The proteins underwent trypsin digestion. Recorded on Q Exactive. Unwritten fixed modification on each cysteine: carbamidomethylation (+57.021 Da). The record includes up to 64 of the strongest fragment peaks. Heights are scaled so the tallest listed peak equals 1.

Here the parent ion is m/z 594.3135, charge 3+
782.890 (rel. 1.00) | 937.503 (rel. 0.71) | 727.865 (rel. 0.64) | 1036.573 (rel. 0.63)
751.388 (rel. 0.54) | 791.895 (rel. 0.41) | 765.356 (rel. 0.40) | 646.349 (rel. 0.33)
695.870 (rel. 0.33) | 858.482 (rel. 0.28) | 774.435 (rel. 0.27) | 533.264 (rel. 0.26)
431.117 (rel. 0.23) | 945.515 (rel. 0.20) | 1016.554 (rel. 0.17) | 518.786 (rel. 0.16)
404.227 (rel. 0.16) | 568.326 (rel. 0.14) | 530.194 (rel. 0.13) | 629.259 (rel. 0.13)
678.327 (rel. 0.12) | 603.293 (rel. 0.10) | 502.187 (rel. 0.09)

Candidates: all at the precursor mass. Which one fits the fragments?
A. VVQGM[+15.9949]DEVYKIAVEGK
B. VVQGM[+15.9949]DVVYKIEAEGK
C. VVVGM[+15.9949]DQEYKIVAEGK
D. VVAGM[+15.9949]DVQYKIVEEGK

B
Per candidate, the matched b and y ions number 3 for A, 9 for B, 3 for C and 2 for D.

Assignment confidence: secure, 99%
Peak annotations: y9²⁺ 518.79 | y5 533.26 | y10²⁺ 568.33 | b6-NH3 629.26 | y6 646.35 | y13-CH4SO²⁺ 695.87 | y13²⁺ 727.87 | y7 774.44 | y14-H2O²⁺ 782.89 | y14²⁺ 791.90 | y8 937.50 | y9 1036.57